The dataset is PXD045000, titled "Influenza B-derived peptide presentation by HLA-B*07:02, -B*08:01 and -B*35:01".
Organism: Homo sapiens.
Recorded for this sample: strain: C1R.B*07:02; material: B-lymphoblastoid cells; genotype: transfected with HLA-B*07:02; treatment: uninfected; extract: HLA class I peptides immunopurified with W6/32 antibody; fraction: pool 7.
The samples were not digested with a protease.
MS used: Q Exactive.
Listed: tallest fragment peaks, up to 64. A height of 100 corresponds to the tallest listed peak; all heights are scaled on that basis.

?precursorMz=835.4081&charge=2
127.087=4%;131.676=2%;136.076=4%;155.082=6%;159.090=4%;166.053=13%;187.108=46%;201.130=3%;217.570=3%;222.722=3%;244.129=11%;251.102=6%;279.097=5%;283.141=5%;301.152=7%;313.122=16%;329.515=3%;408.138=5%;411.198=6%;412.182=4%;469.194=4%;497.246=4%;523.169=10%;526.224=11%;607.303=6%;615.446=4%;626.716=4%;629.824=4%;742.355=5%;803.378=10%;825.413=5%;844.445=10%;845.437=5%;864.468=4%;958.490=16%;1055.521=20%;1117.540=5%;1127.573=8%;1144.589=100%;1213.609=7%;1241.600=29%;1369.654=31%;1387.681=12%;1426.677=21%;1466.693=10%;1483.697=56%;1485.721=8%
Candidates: {"GPQQDPRLYWQGGPA": "99%"}
Modified residues: none; Monoisotopic mass: 1668.8009 Da; Bonds covered: 9 of 14; Residues the ladder does not order: G1-P2, P6-Y9, P14-A15
Peak labels: 127.09 [a2] | 136.08 [immonium Y] | 155.08 [b2] | 159.09 [immonium W] | 187.11 [y2] | 244.13 [y3] | 283.14 [b3] | 301.15 [y4] | 411.20 [b4] | 412.18 [y5-NH3] | 497.25 [int QDPR] | 526.22 [b5] | 742.36 [b13++] | 844.45 [int PRLYWQ] | 1055.52 [b9] | 1127.57 [y10-NH3] | 1144.59 [y10] | 1213.61 [a10] | 1241.60 [b10] | 1369.65 [b11] | 1387.68 [y12] | 1426.68 [b12] | 1466.69 [b13-NH3] | 1483.70 [b13]